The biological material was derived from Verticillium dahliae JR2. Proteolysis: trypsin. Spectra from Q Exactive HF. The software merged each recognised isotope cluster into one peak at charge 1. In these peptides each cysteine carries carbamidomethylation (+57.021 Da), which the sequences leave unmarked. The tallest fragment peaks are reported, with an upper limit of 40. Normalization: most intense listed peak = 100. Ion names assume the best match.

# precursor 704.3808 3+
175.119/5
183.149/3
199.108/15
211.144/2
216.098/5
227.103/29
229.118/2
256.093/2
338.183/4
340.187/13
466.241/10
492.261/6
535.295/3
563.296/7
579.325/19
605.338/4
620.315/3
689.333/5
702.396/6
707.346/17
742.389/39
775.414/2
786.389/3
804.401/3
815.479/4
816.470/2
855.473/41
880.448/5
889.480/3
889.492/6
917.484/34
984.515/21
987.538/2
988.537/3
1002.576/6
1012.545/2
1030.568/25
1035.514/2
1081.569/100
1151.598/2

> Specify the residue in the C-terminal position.
R = arginine.

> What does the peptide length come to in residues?
Length: 18 residues.

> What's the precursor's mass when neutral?
It is 2110.121 Da, since (m/z − 1.00728) × 3 gives that value.

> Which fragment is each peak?
- 175.119: y1
- 338.183: y2
- 466.241: y3
- 579.325: y4
- 742.389: y5
- 855.473: y6
- 984.515: y7
- 1081.569: y8
- 216.098: b2
- 563.296: b5
- 620.315: b6
- 707.346: b7
- 804.401: b8
- 917.484: b9
- 1030.568: b10
- 689.333: b7-H2O
- 786.389: b8-H2O
- 535.295: a5
- 889.492: a9
- 1002.576: a10
- 183.149: int. PL-CO
- 199.108: int. PE-CO
- 211.144: int. PL
- 227.103: int. PE
- 340.187: int. LPE

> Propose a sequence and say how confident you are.
TNPLHGSPLLPELYLQYR
Reliability: confident

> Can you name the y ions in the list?
y1, y2, y3, y4, y5, y6, y7 and y8.

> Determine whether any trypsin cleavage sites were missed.
No missed sites.

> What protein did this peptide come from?
ATP-dependent RNA helicase DOB1 (BJF96_g3877, A0AA44WN79), residues 869 to 886 (shared; other genes: 1).

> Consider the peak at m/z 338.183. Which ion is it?
The peak at m/z 338.183 comes from y2, that is, the last 2 residues (YR), charge 1+.